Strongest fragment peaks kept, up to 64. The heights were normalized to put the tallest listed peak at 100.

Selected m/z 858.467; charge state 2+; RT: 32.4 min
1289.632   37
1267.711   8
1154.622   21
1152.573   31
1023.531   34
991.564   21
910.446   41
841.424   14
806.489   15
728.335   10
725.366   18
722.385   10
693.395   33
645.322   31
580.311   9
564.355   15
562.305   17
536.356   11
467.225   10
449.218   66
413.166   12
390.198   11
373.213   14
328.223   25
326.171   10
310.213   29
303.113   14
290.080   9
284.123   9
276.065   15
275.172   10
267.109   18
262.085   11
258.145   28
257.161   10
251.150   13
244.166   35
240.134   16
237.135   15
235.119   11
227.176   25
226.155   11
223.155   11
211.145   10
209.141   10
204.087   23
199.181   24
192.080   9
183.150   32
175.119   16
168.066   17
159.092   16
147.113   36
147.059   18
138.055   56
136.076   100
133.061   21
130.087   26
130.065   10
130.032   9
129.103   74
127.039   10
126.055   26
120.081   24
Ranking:
  LLTVHEIGQYIC(pam)QK, 90%
Modified residues: propionamide on C12
Elemental formula: C77H126N20O22S
Share of listed intensity explained: 61%
Bond coverage: 11 of 13
Organism: Trichuris suis
Observed mass: 1714.919 Da
Residues whose order the peaks leave open: G8-Q9
Fragment ions: 129.103 y1-H2O, 130.087 y1-NH3, 136.076 immonium Y, 147.113 y1, 199.181 a2, 209.141 int(VH-CO), 227.176 b2, 237.135 int(VH), 257.161 y2-H2O, 258.145 y2-NH3, 267.109 int(HE), 275.172 y2, 303.113 int(C(pam)Q), 310.213 b3-H2O, 328.223 b3, 449.218 y3, 467.225 int(TVHE), 536.356 a5, 562.305 y4, 564.355 b5, 645.322 y10^2, 693.395 b6, 725.366 y5, 910.446 y7, 991.564 b9, 1023.531 y8, 1152.573 y9, 1154.622 b10, 1267.711 b11, 1289.632 y10

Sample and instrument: Organism(s): Trichuris suis. Protease used: trypsin. The data come from Q Exactive.